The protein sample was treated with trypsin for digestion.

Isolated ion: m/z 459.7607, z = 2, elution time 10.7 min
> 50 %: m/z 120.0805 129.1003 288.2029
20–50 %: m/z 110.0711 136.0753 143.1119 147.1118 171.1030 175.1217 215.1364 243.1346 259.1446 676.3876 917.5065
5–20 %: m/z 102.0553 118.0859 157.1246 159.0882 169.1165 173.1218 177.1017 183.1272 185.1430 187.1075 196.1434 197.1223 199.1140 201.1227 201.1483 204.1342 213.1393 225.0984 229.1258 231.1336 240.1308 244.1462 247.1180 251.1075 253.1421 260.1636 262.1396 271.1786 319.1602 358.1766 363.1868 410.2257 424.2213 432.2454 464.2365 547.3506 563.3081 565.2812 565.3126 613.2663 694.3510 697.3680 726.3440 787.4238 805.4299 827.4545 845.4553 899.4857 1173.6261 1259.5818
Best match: IEIVTTDK (firm)
Elemental formula: C40H71N9O15; Calculated monoisotopic mass: 917.5070 Da; Precursor mass error: -0.1 ppm; Explained intensity: 20%; Bonds covered: 7 of 7; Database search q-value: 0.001; Stretches of unproven order: none
Fragment ions: 102.06 = immonium E; 147.11 = y1; 215.14 = a2; 243.13 = b2; 262.14 = y2; 363.19 = y3; 464.24 = y4; 563.31 = y5; 676.39 = y6; 787.42 = y7-H2O; 805.43 = y7